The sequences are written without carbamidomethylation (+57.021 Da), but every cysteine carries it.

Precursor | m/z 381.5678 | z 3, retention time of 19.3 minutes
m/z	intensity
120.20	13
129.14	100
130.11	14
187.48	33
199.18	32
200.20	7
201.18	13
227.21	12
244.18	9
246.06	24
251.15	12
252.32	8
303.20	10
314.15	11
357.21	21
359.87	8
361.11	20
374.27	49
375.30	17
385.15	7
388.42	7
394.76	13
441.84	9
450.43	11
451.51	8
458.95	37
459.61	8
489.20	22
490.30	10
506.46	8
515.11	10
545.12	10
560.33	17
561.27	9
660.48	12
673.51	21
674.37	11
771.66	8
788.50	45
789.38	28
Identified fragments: 129.14 = y1-H2O, 187.48 = y5³⁺, 199.18 = a2, 227.21 = b2, 303.20 = y2, 357.21 = y3-NH3, 374.27 = y3, 375.30 = y3 M+1, 385.15 = b7²⁺, 394.76 = y7²⁺, 458.95 = y8²⁺, 489.20 = y4, 506.46 = y9-H2O²⁺, 560.33 = y5, 673.51 = y6, 674.37 = y6 M+1, 788.50 = y7, 789.38 = y7 M+1
Top candidate: ILKDLADARK
Posterior probability: 99%
Mods: none
Matched intensity: 67%
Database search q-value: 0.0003
Source protein: S-adenosylmethionine synthase (metK, A9W731)
Residues: 148-157
Species: Methylorubrum extorquens
Stretches of unproven order: R9-K10

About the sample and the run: In terms of species, the sample is from Methylorubrum extorquens PA1. The sample: strain: PA1; material: bacterial cells; setting: in planta (Arabidopsis thaliana phyllosphere). Proteolytic enzyme: trypsin. Instrument: Orbitrap Fusion, HCD. MS2 resolution: low (0.5 m/z tolerance).